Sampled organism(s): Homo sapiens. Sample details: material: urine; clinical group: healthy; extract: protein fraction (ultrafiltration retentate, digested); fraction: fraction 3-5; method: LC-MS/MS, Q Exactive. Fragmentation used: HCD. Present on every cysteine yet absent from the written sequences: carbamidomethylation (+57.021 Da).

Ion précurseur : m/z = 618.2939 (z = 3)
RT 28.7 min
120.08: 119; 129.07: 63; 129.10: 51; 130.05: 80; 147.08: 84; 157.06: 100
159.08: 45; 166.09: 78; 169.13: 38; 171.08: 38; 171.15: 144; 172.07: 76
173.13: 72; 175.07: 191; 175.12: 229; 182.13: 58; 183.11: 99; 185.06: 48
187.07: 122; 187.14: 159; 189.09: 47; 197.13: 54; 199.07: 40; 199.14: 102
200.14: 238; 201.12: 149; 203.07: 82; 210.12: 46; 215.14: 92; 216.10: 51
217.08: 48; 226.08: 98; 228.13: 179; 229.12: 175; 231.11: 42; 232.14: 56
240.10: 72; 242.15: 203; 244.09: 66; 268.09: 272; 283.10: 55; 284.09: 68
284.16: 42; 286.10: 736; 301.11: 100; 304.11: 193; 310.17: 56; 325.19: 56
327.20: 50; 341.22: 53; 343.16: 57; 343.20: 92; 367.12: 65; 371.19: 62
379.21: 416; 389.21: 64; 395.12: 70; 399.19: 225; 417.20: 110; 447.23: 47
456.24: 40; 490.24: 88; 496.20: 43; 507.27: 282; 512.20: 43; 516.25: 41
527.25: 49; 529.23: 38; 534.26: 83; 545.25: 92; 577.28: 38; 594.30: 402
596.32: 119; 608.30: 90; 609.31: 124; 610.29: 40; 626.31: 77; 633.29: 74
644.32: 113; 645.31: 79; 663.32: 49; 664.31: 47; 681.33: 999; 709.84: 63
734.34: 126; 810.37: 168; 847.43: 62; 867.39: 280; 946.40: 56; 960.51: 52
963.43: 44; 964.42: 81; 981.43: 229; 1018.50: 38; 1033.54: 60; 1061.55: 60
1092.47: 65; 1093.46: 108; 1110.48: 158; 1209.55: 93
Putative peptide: DSTIQVVENGESSQGRF
Posterior probability: 0.99
Modified residues: none; Theoretical neutral mass: 1851.8599 Da; Bonds covered: 14 of 16; Protein match: Uromodulin (UMOD, P07911); Protein's organism: Homo sapiens; Neutral mass: 1851.860 Da
Fragment annotation:
681.33,y6
286.10,b3-H2O
379.21,y3
594.30,y5
507.27,y4
867.39,y8
200.14,int. QV-CO
981.43,y9
399.19,b4-H2O
242.15,int. IQ
304.11,b3
175.07,a2
228.13,int. QV
229.12,int. VE
810.37,y7
187.14,int. TI-CO
1110.48,y10
201.12,int. VE-CO
171.15,int. VV-CO
187.07,int. GE
120.08,imm(F)
644.32,b6
417.20,b4
1093.46,y10-NH3
199.14,int. VV
301.11,int. ENG
226.08,int. EN-H2O
1209.55,y11
343.20,int. TIQ
215.14,int. TI
545.25,b5
490.24,y4-NH3
203.07,b2
964.42,y9-NH3
166.09,y1
626.31,b6-H2O
172.07,int. NG
244.09,int. EN
1092.47,y10-H2O
709.84,y13-H2O^2
343.16,int. VEN
283.10,int. ENG-H2O
197.13,int. TI-H2O
341.22,int. IQV
216.10,int. SQ
327.20,int. QVV
527.25,b5-H2O
663.32,y6-H2O
185.06,b2-H2O
217.08,int. ES
189.09,int. ST
159.08,int. GE-CO
963.43,y9-H2O
456.24,int. QVVE
199.07,int. ES-H2O
577.28,y5-NH3
171.08,int. ST-H2O